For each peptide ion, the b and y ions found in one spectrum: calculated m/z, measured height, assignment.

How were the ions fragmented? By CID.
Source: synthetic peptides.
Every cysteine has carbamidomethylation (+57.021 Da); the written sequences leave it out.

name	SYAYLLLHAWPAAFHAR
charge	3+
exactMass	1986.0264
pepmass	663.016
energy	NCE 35
m/z RelativeIntensity label
251.103 7.0 b2
265.645 1.0 y4^2+
301.164 3.0 y5^2+
322.140 6.0 b3
336.682 2.0 y6^2+
383.215 5.0 y3
385.209 40.0 y7^2+
478.248 7.0 y8^2+
481.261 9.0 b8^2+
485.203 7.0 b4
513.767 3.0 y9^2+
516.779 8.0 b9^2+
530.283 15.0 y4
582.297 25.0 y10^2+
598.287 17.0 b5
601.320 30.0 y5
609.819 13.0 b10^2+
638.839 22.0 y11^2+
672.358 23.0 y6
693.864 7.0 b12^2+
695.381 17.0 y12^2+
711.371 9.0 b6
729.382 7.0 b13^2+
751.923 36.0 y13^2+
769.410 100.0 y7
802.917 13.0 b14^2+
824.455 10.0 b7
833.454 29.0 y14^2+
868.973 75.0 y15^2+
871.446 11.0 b15^2+
906.965 10.0 b16^2+
950.504 5.0 y16^2+
955.490 4.0 y8
961.514 9.0 b8
1026.527 2.0 y9
1032.551 39.0 b9
1218.631 34.0 b10

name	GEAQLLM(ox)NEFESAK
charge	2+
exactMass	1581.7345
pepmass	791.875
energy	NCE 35
m/z RelativeIntensity label
258.108 8.0 b3
305.182 18.0 y3
386.167 7.0 b4
412.693 1.0 y7^2+
434.225 14.0 y4
499.251 22.0 b5
542.753 1.0 y9^2+
581.293 24.0 y5
599.295 4.0 y10^2+
612.335 24.0 b6
663.324 37.0 y11^2+
698.842 56.0 y12^2+
710.336 11.0 y6
759.371 41.0 b7
763.364 4.0 y13^2+
824.378 43.0 y7
873.413 4.0 b8
971.414 81.0 y8
1002.456 10.0 b9
1084.498 100.0 y9
1149.525 10.0 b10
1197.582 45.0 y10
1278.567 19.0 b11
1325.641 3.0 y11
1365.599 8.0 b12
1436.636 11.0 b13

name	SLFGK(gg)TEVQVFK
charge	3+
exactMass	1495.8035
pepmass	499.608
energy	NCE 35
m/z RelativeIntensity label
201.123 18.0 b2
294.181 3.0 y2
310.692 2.0 y5^2+
348.192 4.0 b3
393.250 3.0 y3
405.213 2.0 b4
425.737 7.0 y7^2+
439.224 5.0 b7^2+
488.759 1.0 b8^2+
521.308 7.0 y4
546.806 4.0 y8^2+
552.788 5.0 b9^2+
575.317 33.0 y9^2+
602.322 3.0 b10^2+
620.377 12.0 y5
647.351 2.0 b5
648.851 100.0 y10^2+
675.856 1.0 b11^2+
705.393 1.0 y11^2+
749.419 3.0 y6
850.467 3.0 y7
877.441 1.0 b7

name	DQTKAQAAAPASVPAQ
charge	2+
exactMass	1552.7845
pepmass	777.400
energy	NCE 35
m/z RelativeIntensity label
315.166 52.0 y3
414.235 4.0 y4
501.267 2.0 y5
544.273 2.0 b5
572.304 1.0 y6
620.320 1.0 b13^2+
655.857 4.0 y14^2+
669.357 100.0 y7
672.331 10.0 b6
704.365 3.0 b15^2+
740.394 43.0 y8
743.368 11.0 b7
811.431 9.0 y9
814.405 41.0 b8
882.468 8.0 y10
885.442 91.0 b9
982.495 2.0 b10
1010.527 3.0 y11
1053.532 10.0 b11
1081.564 3.0 y12
1140.564 6.0 b12
1209.659 1.0 y13
1239.633 87.0 b13
1407.723 3.0 b15

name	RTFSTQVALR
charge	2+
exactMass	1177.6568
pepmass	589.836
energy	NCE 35
m/z RelativeIntensity label
175.119 29.0 y1
258.156 3.0 b2
288.203 6.0 y2
297.156 1.0 b5^2+
344.211 3.0 y6^2+
359.240 12.0 y3
361.185 4.0 b6^2+
387.727 4.0 y7^2+
405.224 5.0 b3
410.719 14.0 b7^2+
446.238 10.0 b8^2+
458.309 12.0 y4
461.261 3.0 y8^2+
492.257 6.0 b4
502.780 8.0 b9^2+
511.785 4.0 y9^2+
687.415 13.0 y6
721.363 33.0 b6
774.447 20.0 y7
820.431 51.0 b7
891.468 72.0 b8
921.515 44.0 y8
1004.552 100.0 b9
1022.563 79.0 y9

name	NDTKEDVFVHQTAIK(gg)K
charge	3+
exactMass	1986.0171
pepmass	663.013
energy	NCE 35
m/z RelativeIntensity label
230.077 13.2 b2
331.125 7.6 b3
389.251 20.8 y2
401.682 1.9 b7^2+
459.220 3.8 b4
470.272 69.9 y7^2+
475.217 3.8 b8^2+
502.335 17.0 y3
519.806 15.1 y8^2+
524.751 1.9 b9^2+
573.372 26.4 y4
588.262 13.2 b5
593.341 81.2 y9^2+
642.875 100.0 y10^2+
657.310 1.9 b11^2+
674.420 49.1 y5
700.388 39.6 y11^2+
703.289 37.7 b6
707.833 9.4 b12^2+
743.352 15.1 b13^2+
764.910 71.7 y12^2+
799.894 30.2 b14^2+
802.478 58.5 y6
828.957 41.5 y13^2+
879.481 51.0 y14^2+
920.963 52.9 b15^2+
936.994 15.1 y15^2+
939.537 26.4 y7
949.426 13.2 b8
1038.605 3.8 y8
1048.495 34.0 b9
1185.674 5.7 y9

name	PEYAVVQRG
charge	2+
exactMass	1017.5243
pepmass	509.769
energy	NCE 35
m/z RelativeIntensity label
227.103 39.0 b2
232.140 4.0 y2
360.199 19.0 y3
390.166 27.0 b3
396.722 2.0 y7^2+
459.267 57.0 y4
461.203 20.0 b4
472.253 18.0 b8^2+
558.336 49.0 y5
560.271 28.0 b5
629.373 48.0 y6
659.340 10.0 b6
787.398 3.0 b7
792.436 100.0 y7
921.479 12.0 y8

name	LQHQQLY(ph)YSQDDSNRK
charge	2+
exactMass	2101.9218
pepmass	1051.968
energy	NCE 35
m/z RelativeIntensity label
303.214 2.0 y2
379.209 7.0 b3
504.289 30.0 y4
507.267 6.0 b4
619.316 26.0 y5
621.271 2.0 b9^2+
635.326 12.0 b5
678.267 3.0 y10^2+
734.343 7.0 y6
734.809 2.0 y11^2+
742.814 2.0 b11^2+
748.410 17.0 b6
798.838 2.0 y12^2+
862.401 7.0 y7
862.867 8.0 y13^2+
900.865 3.0 b14^2+
931.397 100.0 y14^2+
949.433 32.0 y8
978.915 24.0 b15^2+
991.440 23.0 b7
995.426 14.0 y15^2+
1112.497 30.0 y9
1154.503 24.0 b8
1241.535 3.0 b9
1355.526 21.0 y10
1369.594 5.0 b10
1468.610 13.0 y11
1484.621 33.0 b11
1596.669 2.0 y12
1599.648 39.0 b12
1686.680 1.0 b13
1800.723 5.0 b14
1861.786 2.0 y14

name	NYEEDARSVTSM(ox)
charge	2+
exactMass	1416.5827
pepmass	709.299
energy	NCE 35
m/z RelativeIntensity label
253.085 19.0 y2
278.114 13.0 b2
354.133 37.0 y3
407.156 14.0 b3
439.686 2.0 b7^2+
453.201 10.0 y4
506.224 3.0 y9^2+
532.736 4.0 b9^2+
536.199 8.0 b4
540.233 15.0 y5
570.745 13.0 y10^2+
583.260 4.0 b10^2+
626.776 14.0 b11^2+
651.226 12.0 b5
652.277 19.0 y11^2+
696.334 25.0 y6
722.263 41.0 b6
767.372 16.0 y7
878.364 28.0 b7
882.399 22.0 y8
965.396 41.0 b8
1011.441 27.0 y9
1064.464 100.0 b9
1140.484 33.0 y10
1165.512 53.0 b10
1252.544 23.0 b11